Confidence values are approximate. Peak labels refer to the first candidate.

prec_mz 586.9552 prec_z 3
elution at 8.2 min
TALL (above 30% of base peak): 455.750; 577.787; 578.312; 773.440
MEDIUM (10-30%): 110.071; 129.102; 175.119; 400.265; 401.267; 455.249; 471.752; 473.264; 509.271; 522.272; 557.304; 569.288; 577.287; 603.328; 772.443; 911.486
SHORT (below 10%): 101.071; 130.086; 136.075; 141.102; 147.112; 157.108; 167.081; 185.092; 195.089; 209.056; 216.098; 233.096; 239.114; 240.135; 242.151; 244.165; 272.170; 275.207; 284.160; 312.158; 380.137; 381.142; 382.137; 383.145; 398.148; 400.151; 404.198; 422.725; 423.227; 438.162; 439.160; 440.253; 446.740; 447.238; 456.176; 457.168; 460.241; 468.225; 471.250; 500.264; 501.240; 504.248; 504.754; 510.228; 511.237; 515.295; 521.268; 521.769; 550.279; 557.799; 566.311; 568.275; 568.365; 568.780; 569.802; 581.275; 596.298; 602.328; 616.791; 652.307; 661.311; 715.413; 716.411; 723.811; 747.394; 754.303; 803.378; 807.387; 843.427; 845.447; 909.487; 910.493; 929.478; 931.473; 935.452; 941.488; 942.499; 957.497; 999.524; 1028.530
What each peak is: {"147.112": "y1", "509.271": "y4", "596.298": "y5", "550.279": "b4", "807.387": "b6", "404.198": "b6++", "661.311": "b11++", "129.102": "y1-H2O", "130.086": "y1-NH3", "935.452": "y8-NH3", "468.225": "y8-NH3++", "616.791": "b10-H2O++", "652.307": "b11-H2O++", "581.275": "p-NH3+++", "101.071": "imm(Q)", "110.071": "imm(H)", "136.075": "imm(Y)"}
Best match: RQQHQEIQDSAYQK
Certainty: good, 85%
Other contenders: none close
Modified residues: none
Explained intensity: 15%
Protein: Chromosome partition protein Smc (Amuc_0706, B2UQ08)
Protein's organism: Akkermansia muciniphila

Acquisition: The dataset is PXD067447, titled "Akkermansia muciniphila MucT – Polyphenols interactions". The sample comes from Akkermansia muciniphila ATCC BAA-835. Experimental condition: strain: MucT (ATCC BAA-835); material: cells; medium: basal medium; treatment: vehicle control; time: 12 h. For digestion, trypsin was used. MS instrument: Orbitrap Exploris 480 | fragmentation: HCD.